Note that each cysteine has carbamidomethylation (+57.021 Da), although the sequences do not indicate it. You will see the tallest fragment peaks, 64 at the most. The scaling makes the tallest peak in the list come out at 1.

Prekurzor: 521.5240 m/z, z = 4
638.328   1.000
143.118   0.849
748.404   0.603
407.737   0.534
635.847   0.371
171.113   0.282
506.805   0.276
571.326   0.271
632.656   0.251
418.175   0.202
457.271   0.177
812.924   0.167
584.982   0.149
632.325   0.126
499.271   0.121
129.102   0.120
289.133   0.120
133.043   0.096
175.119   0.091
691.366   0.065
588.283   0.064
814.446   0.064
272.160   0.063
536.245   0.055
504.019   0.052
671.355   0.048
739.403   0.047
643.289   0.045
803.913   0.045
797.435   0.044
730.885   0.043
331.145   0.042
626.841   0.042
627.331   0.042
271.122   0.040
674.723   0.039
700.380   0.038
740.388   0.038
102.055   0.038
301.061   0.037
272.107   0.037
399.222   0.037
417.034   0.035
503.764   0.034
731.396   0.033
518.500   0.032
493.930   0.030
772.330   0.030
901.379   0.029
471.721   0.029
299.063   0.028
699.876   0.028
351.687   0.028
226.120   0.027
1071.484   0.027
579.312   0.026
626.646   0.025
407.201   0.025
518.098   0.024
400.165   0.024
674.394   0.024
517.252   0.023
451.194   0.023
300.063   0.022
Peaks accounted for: immonium E 102.055 | immonium C(cam) 133.043 | a2 143.118 | b2 171.113 | y1 175.119 | int(PQ) 226.120 | y8 3+ 272.160 | int(CK) 289.133 | b3 331.145 | y8-NH3 2+ 399.222 | int(CKE-H2O) 400.165 | b7 2+ 407.201 | y8 2+ 407.737 | int(CKE) 418.175 | y9 2+ 457.271 | b8 2+ 471.721 | y14 3+ 499.271 | y18 4+ 503.764 | y18 4+ iso1 504.019 | y10 2+ 506.805 | b9 2+ 536.245 | y11 2+ 571.326 | y16 3+ 584.982 | b5 588.283 | y12-H2O 2+ 626.841 | y12-NH3 2+ 627.331 | y12 2+ 635.847 | y17 3+ 638.328 | y18 3+ 671.355 | y13-NH3 2+ 691.366 | y13 2+ 699.876 | y7-NH3 700.380 | y14-H2O 2+ 739.403 | y14 2+ 748.404 | y8-NH3 797.435 | y15-H2O 2+ 803.913 | y15 2+ 812.924 | b9 1071.484
First choice: AVCKEPQEEVVPGGGRSKR, probability 99%
Modifications: only the fixed ones
Taxon: Homo sapiens

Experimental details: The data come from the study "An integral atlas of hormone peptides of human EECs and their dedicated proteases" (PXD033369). The sample was sourced from Homo sapiens. Conditions of this sample: genotype: CPE knockout. The peptides were not produced by a protease digestion step. Instrument for these spectra: Orbitrap Exploris 480.